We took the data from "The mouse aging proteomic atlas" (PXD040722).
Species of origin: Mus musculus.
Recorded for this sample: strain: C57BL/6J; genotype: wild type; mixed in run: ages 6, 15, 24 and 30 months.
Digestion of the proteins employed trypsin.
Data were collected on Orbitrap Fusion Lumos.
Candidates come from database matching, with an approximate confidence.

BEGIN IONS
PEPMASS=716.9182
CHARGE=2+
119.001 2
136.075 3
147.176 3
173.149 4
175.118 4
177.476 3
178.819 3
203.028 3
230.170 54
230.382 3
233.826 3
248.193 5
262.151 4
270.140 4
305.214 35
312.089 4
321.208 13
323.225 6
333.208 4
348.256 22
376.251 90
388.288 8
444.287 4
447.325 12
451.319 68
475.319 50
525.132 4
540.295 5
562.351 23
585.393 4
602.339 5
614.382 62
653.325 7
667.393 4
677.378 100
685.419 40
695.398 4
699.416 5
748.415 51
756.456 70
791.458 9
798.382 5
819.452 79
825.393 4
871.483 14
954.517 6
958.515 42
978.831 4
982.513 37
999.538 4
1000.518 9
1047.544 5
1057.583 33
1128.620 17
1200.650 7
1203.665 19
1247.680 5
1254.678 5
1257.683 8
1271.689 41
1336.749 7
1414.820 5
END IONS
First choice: (+304.21)-AVSDAAYK(+304.21) - 0.99
Formula: C52[13C]14H107N11[15N]4O19 | Calculated monoisotopic mass: 1431.8219 Da | Mass error: -0.0 ppm | Explained intensity: 73% | Bond coverage: 7 of 7 | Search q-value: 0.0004 | Protein: Myomesin-1 (Myom1, Q62234) | Location: 972-979 | Species: Mus musculus | Observed mass: 1431.822 Da
Marked peaks: 451.319 y1, 614.382 y2, 685.419 y3, 756.456 y4, 871.483 y5, 958.515 y6, 1057.583 y7, 376.251 b1, 475.319 b2, 562.351 b3, 677.378 b4, 748.415 b5, 819.452 b6, 982.513 b7, 348.256 a1, 447.325 a2, 791.458 a6, 954.517 a7, 136.075 immonium Y, 305.214 intact tag